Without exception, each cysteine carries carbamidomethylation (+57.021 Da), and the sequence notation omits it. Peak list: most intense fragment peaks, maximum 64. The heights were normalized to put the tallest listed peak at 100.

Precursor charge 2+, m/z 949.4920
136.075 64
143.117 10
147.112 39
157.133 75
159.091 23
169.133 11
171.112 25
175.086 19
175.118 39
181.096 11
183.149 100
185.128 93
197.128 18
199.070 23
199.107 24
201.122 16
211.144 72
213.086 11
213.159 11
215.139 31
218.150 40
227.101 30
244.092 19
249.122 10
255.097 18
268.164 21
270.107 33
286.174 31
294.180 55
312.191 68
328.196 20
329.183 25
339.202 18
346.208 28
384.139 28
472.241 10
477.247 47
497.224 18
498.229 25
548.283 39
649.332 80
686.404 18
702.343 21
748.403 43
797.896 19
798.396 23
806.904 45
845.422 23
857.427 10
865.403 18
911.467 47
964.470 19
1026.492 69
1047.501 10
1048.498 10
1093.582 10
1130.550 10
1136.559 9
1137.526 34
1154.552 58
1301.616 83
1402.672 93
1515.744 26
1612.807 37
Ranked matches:
- ALTPLTFQDYVTAMQAK (prob. 99%)
Calculated monoisotopic mass: 1896.9655 Da | Precursor mass error: +2.1 ppm | Share of listed intensity explained: 79% | Protein's organism: Phaeodactylum tricornutum | Order not fixed by the main ion series: A1-L2
Annotated peaks:
| m/z | ion |
|---|---|
| 136.075 | immonium Y |
| 147.112 | y1 |
| 157.133 | a2 |
| 171.112 | int TP-CO |
| 181.096 | int TP-H2O |
| 183.149 | int PL-CO |
| 185.128 | b2 |
| 197.128 | int LT-H2O |
| 199.107 | int TP |
| 201.122 | y2-NH3 |
| 211.144 | int PL |
| 215.139 | int LT |
| 218.150 | y2 |
| 244.092 | int QD |
| 249.122 | int TF |
| 268.164 | b3-H2O |
| 286.174 | b3 |
| 294.180 | int LTP-H2O |
| 312.191 | int LTP |
| 328.196 | y3-H2O |
| 329.183 | y3-NH3 |
| 346.208 | y3 |
| 477.247 | y4 |
| 548.283 | y5 |
| 649.332 | y6 |
| 702.343 | int PLTFQD |
| 748.403 | y7 |
| 797.896 | y14-H2O++ |
| 798.396 | y14-NH3++ |
| 806.904 | y14++ |
| 857.427 | y15++ |
| 911.467 | y8 |
| 1026.492 | y9 |
| 1137.526 | y10-NH3 |
| 1154.552 | y10 |
| 1301.616 | y11 |
| 1402.672 | y12 |
| 1515.744 | y13 |
| 1612.807 | y14 |

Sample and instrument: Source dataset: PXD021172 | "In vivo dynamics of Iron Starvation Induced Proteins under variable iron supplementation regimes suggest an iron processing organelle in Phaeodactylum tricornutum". The sample under study is from Phaeodactylum tricornutum. Recorded for this sample: material: cells. Digestion enzyme: trypsin. The data come from Q Exactive Plus.